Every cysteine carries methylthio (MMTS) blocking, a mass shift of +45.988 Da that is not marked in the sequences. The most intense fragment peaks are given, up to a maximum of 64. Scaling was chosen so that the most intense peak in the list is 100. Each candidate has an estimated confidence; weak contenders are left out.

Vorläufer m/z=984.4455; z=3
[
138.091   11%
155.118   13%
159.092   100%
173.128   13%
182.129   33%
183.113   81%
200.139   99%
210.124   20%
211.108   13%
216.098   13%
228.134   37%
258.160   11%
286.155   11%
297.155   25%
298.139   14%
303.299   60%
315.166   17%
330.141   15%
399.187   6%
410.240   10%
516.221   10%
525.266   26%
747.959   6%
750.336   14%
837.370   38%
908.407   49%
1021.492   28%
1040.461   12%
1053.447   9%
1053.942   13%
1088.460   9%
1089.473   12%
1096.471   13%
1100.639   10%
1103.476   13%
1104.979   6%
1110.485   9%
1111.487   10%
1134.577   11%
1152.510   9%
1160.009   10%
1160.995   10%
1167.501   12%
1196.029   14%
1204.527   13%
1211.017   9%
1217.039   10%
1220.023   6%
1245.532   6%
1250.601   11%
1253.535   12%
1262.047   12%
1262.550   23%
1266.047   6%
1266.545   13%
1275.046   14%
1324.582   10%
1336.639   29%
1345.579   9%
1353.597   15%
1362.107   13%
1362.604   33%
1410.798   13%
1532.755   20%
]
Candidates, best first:
1. GHESEVFICAWNPVSDLLASGSGDSTAR [highly likely]
Modifications: only the fixed ones
Elemental formula: C125H191N35O44S2
Error: -2.7 ppm
Bond coverage: 8 of 27
Precursor neutral mass: 2950.315 Da
Order taken from the database: G1-N12, P13-V14, S15-D16, G21-T26, A27-R28
Peaks accounted for:
[
138.091   11% [?]
155.118   13% [?]
159.092   100% [immonium W]
173.128   13% [?]
182.129   33% [?]
183.113   81% [?]
200.139   99% [?]
210.124   20% [?]
211.108   13% [?]
216.098   13% [int ASG]
228.134   37% [?]
258.160   11% [?]
286.155   11% [?]
297.155   25% [?]
298.139   14% [?]
303.299   60% [?]
315.166   17% [?]
330.141   15% [?]
399.187   6% [int PVSD]
410.240   10% [?]
516.221   10% [?]
525.266   26% [?]
747.959   6% [?]
750.336   14% [y8]
837.370   38% [y9]
908.407   49% [y10]
1021.492   28% [y11]
1040.461   12% [?]
1053.447   9% [?]
1053.942   13% [?]
1088.460   9% [?]
1089.473   12% [?]
1096.471   13% [?]
1100.639   10% [?]
1103.476   13% [?]
1104.979   6% [?]
1110.485   9% [?]
1111.487   10% [?]
1134.577   11% [y12]
1152.510   9% [?]
1160.009   10% [?]
1160.995   10% [?]
1167.501   12% [?]
1196.029   14% [?]
1204.527   13% [?]
1211.017   9% [?]
1217.039   10% [?]
1220.023   6% [?]
1245.532   6% [?]
1250.601   11% [?]
1253.535   12% [?]
1262.047   12% [?]
1262.550   23% [?]
1266.047   6% [?]
1266.545   13% [?]
1275.046   14% [?]
1324.582   10% [?]
1336.639   29% [y14]
1345.579   9% [?]
1353.597   15% [b26(2+)]
1362.107   13% [?]
1362.604   33% [?]
1410.798   13% [?]
1532.755   20% [y16]
]

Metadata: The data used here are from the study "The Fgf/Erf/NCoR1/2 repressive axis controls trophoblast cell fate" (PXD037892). The sample analysed here came from Mus musculus. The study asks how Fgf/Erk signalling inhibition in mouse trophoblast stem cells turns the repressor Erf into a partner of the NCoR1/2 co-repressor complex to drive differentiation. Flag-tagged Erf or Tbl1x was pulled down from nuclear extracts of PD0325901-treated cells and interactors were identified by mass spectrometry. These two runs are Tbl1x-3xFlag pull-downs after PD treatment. Conditions of this sample: strain: TSGFP trophoblast stem cell line; material: trophoblast stem cells; genotype: Tbl1x-3xFlag overexpression; treatment: PD0325901; dose: 3 µM; extract: anti-FLAG co-immunoprecipitation of nuclear extract, on-bead digest; method: Q Exactive HF. Digestion: trypsin. The method of fragmentation was HCD.